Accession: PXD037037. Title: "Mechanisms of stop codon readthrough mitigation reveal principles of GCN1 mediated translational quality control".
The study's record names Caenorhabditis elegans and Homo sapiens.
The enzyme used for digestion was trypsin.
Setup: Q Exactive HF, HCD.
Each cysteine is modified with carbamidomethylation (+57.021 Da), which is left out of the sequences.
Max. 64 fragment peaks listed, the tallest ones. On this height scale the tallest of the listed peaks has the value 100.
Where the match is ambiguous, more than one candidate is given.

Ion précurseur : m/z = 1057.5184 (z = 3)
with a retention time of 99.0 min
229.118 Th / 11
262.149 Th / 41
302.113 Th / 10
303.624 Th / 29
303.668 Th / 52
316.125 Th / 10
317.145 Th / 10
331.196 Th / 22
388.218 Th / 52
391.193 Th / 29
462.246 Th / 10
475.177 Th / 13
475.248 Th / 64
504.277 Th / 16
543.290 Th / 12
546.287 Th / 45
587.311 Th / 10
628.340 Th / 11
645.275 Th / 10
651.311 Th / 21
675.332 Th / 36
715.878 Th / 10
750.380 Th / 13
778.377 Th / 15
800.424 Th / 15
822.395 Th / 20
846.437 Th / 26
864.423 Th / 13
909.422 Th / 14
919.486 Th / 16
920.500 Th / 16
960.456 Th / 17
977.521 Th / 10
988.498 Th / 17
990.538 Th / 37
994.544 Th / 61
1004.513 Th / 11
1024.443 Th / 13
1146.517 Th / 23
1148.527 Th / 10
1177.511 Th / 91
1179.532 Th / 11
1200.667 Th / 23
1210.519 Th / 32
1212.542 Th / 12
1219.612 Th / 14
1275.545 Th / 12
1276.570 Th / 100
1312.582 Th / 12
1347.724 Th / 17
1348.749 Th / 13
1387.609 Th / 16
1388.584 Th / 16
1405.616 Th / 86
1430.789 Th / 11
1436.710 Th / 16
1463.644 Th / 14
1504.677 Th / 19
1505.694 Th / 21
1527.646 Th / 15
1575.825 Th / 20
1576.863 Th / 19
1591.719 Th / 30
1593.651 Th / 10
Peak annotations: 331.196 = y3, 388.218 = y4, 475.248 = y5, 546.287 = y6, 675.332 = y7, 822.395 = y8, 909.422 = y9, 1177.511 = y12, 1276.570 = y13, 1405.616 = y14, 1504.677 = y15, 1591.719 = y16, 919.486 = b9, 990.538 = b10, 1200.667 = b12, 1347.724 = b13, 1387.609 = y14-H2O, 1388.584 = y14-NH3, 1430.789 = b14-H2O, 229.118 = int(VE), 317.145 = int(SQT)
Top candidate: LVSQTGPVHAPIFTMSVEVD(-h2o)GNSFEASGPSK
Confidence: 85%
Modified residues: dehydration on D20 | Chemical formula: C140H216N36O46S | Theoretical neutral mass: 3169.5390 Da | Precursor mass error: -1.8 ppm | Matched intensity: 49% | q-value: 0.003 | Source protein: Interleukin enhancer-binding factor 3 (ILF3, Q12906) | Position in protein: 420-450 | Organism: Homo sapiens | Order not fixed by the main ion series: L1-H9, P11-I12, T14-M15, D20-N22, P29-K31